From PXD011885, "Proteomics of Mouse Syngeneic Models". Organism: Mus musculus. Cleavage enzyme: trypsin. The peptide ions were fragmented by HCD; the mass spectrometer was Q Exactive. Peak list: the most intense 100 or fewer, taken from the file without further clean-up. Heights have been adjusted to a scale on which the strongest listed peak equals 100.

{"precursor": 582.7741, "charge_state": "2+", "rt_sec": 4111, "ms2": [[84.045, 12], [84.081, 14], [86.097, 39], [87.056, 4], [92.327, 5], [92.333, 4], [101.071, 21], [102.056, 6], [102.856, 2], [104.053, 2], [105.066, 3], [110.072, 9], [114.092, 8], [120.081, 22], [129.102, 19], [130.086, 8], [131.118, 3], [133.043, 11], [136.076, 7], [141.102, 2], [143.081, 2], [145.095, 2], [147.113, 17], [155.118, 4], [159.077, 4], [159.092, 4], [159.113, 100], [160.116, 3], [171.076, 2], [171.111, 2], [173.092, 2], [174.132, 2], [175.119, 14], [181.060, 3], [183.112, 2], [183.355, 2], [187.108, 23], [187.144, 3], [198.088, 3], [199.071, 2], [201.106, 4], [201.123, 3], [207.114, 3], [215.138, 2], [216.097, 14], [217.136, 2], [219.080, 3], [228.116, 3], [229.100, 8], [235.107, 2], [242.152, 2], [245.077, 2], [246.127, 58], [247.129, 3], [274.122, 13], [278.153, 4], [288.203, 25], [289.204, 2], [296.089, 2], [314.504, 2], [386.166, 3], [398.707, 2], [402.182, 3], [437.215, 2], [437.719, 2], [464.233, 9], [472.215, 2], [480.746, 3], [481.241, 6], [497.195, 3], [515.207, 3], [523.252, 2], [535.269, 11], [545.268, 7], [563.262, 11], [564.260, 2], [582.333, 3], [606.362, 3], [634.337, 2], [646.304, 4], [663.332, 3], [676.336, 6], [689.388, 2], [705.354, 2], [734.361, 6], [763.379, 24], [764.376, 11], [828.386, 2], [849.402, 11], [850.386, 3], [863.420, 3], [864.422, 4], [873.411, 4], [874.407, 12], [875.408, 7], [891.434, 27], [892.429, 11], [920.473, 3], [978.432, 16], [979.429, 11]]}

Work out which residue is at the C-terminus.
K, lysine.

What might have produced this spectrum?
SVEDAQAWMK - 0.99

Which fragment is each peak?
Imm-E-18 84.045 | Imm-K-17 84.081 | Imm-Q 101.071 | Imm-E 102.056 | Imm-M 104.053 | y1-18 129.102 | y1-17 130.086 | y1 147.113 | Imm-W 159.092 | a2 159.113 | a2 M+1 160.116 | b2 187.108 | y2 278.153 | int DAQA 386.166 | y3 464.233 | y4 535.269 | y5-17 646.304 | y5 663.332 | y6 734.361 | y8 978.432 | y8 M+1 979.429